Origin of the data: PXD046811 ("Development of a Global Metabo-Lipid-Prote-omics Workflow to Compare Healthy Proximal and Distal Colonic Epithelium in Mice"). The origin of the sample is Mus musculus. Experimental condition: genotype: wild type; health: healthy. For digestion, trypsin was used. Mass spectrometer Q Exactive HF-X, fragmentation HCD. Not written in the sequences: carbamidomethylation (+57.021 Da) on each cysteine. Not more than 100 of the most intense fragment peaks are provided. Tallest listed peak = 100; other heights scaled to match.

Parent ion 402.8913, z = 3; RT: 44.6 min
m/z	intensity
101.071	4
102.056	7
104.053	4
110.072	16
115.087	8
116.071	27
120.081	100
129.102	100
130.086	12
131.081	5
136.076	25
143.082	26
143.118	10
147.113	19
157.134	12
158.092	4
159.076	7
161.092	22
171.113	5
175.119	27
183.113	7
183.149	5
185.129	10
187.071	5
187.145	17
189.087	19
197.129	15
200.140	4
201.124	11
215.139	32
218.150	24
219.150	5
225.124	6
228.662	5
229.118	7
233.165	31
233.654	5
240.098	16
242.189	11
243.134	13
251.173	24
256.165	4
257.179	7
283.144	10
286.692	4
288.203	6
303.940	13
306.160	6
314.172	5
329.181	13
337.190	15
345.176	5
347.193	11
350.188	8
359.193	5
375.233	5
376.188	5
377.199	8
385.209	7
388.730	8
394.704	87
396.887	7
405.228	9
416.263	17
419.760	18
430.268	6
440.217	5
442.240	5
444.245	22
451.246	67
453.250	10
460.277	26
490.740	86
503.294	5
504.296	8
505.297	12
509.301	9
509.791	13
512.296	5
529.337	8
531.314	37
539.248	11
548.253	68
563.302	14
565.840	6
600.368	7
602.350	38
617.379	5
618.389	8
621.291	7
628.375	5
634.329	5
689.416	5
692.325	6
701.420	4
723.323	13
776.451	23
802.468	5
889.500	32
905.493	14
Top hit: STIESALKTEK
How sure: fairly confident, 90%
PTMs: none; Precursor error: +1.4 ppm; Matched intensity: 20%; Bond coverage: 8 of 10; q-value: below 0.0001; Protein: Translational activator of cytochrome c oxidase 1 (Taco1, Q8K0Z7); Species: Mus musculus; Observed mass: 1205.652 Da; Order taken from the database: S1-T2, T9-E10
Peak assignments:
y1: 147.113
y3: 377.199
y4: 505.297
y5: 618.389
y6: 689.416
y7: 776.451
y7 2+: 388.730
y8: 905.493
y8 2+: 453.250
y9 2+: 509.791
b2: 189.087
y1-H2O: 129.102
y1-NH3: 130.086
y3-H2O: 359.193
y5-H2O: 600.368
y8-H2O 2+: 444.245
a2: 161.092
p-H2O 3+: 396.887
imm. E: 102.056